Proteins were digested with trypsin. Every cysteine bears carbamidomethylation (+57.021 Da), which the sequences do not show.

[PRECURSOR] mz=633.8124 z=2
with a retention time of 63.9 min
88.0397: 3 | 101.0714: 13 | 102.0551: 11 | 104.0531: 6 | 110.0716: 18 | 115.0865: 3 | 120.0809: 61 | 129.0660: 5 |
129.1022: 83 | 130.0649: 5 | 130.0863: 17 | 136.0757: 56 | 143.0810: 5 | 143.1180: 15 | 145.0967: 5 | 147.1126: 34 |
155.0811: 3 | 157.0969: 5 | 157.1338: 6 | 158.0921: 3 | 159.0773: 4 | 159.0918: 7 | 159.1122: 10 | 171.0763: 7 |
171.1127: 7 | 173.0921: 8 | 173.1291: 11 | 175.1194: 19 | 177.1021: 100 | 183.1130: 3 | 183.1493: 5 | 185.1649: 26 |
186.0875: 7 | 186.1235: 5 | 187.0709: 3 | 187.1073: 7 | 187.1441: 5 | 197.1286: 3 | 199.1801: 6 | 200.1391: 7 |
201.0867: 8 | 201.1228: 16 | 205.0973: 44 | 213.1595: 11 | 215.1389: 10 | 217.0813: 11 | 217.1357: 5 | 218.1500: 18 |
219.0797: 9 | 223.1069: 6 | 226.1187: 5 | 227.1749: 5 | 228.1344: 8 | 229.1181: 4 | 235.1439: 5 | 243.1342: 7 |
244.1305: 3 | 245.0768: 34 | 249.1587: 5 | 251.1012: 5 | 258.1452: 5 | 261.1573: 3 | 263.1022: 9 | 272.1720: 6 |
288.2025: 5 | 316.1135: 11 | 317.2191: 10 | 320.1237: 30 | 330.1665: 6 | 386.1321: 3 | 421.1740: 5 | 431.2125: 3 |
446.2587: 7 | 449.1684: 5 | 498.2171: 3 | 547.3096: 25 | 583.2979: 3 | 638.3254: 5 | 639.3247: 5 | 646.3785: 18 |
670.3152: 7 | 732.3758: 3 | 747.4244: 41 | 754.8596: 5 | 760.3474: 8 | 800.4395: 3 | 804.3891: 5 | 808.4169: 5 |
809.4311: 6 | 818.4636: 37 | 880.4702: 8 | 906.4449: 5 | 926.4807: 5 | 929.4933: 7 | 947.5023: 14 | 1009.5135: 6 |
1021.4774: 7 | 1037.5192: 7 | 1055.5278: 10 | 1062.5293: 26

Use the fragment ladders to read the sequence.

The uncharged mass of the precursor at m/z 633.8124 (2+) is 1265.610 Da.

Take water plus a proton (19.018) as the start and read the y series from the C-terminus:
y1 147.1126: +128.0948 = K
y2 218.1500: +71.0374 = A
y3 317.2191: +99.0691 = V
y4 446.2587: +129.0396 = E
y5 547.3096: +101.0509 = T
y6 646.3785: +99.0689 = V
y7 747.4244: +101.0459 = T
y8 818.4636: +71.0392 = A
y9 947.5023: +129.0387 = E
y10 1062.5293: +115.0270 = D
Going from the last y ion to the whole peptide (MH+): 204.09 = a gap consistent with F + G

b series from the N-terminal end, starting value H+ (1.007):
b2 205.0973: +204.0900 = a gap consistent with F + G
b3 320.1237: +115.0264 = D
b4 449.1684: +129.0447 = E

What the steps support is <204.0900>DEATVTEVAK; they leave the rest open.

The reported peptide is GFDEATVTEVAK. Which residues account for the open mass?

GF accounts for the 204.0900 gap (calc. 204.090).
The peptide's calculated mass is 1265.614 Da.

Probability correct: 99%
Annotated peaks: 88.0397 D immonium, 102.0551 E immonium, 120.0809 F immonium, 129.1022 y1-H2O, 130.0863 y1-NH3, 143.1180 int(VA-CO), 145.0967 int(AT-CO), 147.1126 y1, 155.0811 int(AT-H2O), 171.1127 int(VA), 173.0921 int(AT), 177.1021 a2, 200.1391 y2-H2O, 201.0867 int(EA), 201.1228 y2-NH3, 205.0973 b2, 217.0813 int(DE-CO), 218.1500 y2, 229.1181 int(EV), 245.0768 int(DE), 263.1022 int(FD), 316.1135 int(DEA), 317.2191 y3, 320.1237 b3, 330.1665 int(VTE), 421.1740 a4, 431.2125 int(TVTE), 446.2587 y4, 449.1684 b4, 547.3096 y5, 646.3785 y6, 747.4244 y7, 818.4636 y8, 929.4933 y9-H2O, 947.5023 y9, 1062.5293 y10